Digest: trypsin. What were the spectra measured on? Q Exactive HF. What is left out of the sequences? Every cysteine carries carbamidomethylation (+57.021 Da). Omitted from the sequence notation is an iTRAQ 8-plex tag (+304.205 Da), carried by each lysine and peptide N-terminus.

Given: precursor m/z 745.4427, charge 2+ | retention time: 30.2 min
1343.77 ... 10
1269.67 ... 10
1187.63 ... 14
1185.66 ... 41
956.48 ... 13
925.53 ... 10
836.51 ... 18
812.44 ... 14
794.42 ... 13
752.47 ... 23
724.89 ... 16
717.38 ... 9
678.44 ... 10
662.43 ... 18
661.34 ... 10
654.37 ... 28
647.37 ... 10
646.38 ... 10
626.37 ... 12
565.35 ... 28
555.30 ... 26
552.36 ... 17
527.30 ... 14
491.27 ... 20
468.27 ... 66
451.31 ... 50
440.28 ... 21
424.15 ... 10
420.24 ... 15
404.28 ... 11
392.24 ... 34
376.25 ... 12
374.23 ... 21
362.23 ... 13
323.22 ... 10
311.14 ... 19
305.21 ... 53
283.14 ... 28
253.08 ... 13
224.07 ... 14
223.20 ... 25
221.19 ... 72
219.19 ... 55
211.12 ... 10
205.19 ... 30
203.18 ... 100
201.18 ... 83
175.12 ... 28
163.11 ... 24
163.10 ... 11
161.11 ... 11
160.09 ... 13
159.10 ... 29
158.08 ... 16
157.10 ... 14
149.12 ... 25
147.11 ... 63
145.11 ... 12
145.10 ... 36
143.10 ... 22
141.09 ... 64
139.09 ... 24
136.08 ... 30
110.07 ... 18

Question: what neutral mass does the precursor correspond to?
1488.871 Da, where the mass equals 2 times (m/z − 1.00728).

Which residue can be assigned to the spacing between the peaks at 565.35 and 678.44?
Gap of 113.09 observed, consistent with residue mass 113.08 for leucine or isoleucine (L/I).

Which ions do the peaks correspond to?
* 451.31 = y1 +K
* 565.35 = y3 +GG
* 678.44 = y4 +I
* 836.51 = y6 +GT
* 392.24 = b1 +S
* 555.30 = b2 +Y
* 654.37 = b3 +V
* 812.44 = b5 +GT
* 925.53 = b6 +I
* 794.42 = b5-H2O
* 527.30 = a2
* 626.37 = a3
* 136.08 = imm. Y

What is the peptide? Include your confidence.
{"SYVGTIGGK": "99%"}

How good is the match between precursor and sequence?
Error -3.6 ppm vs. calculated m/z 745.4454.

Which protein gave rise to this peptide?
Metalloendopeptidase (C7M84_020533, A0A3R7P5D9), residues 122 to 130; the same sequence is also encoded elsewhere (other genes: 1).